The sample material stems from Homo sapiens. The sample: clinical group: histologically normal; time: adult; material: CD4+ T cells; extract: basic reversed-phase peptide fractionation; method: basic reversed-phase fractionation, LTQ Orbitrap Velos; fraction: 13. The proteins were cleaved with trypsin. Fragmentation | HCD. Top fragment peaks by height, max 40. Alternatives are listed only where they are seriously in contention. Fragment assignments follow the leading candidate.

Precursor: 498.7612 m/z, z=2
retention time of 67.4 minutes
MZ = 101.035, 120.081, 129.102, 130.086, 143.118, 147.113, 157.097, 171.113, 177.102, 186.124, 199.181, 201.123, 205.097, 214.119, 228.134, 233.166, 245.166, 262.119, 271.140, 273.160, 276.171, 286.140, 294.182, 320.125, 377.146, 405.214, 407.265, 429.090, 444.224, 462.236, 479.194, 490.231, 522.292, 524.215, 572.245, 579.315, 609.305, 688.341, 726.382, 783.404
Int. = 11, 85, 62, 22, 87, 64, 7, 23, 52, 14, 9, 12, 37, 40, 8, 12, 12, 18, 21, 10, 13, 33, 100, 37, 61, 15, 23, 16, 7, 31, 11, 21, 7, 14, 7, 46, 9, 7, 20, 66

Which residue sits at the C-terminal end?
Lysine, written K.

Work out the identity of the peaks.
| m/z | ion |
|---|---|
| 101.04 | b1 |
| 120.08 | immonium F |
| 129.10 | y1-18 |
| 130.09 | y1-17 |
| 143.12 | internal-IG-28 |
| 147.11 | y1 |
| 171.11 | internal-IG |
| 177.10 | internal-GF-28 |
| 186.12 | a2 |
| 205.10 | internal-GF |
| 214.12 | b2 |
| 262.12 | internal-GFG |
| 271.14 | b3 |
| 276.17 | y2-18 |
| 286.14 | internal-GDI |
| 294.18 | y2 |
| 320.13 | internal-FGD |
| 377.15 | internal-GFGD |
| 407.27 | y3 |
| 522.29 | y4 |
| 572.25 | b6-18 |
| 579.32 | y5 |
| 726.38 | y6 |
| 783.40 | y7 |

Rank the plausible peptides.
[Carbamyl]-GIGFGDIFK (confident, 99%)

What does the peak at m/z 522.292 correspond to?
m/z 522.292 corresponds to y4, i.e. the last 4 residues (DIFK), charge 1+.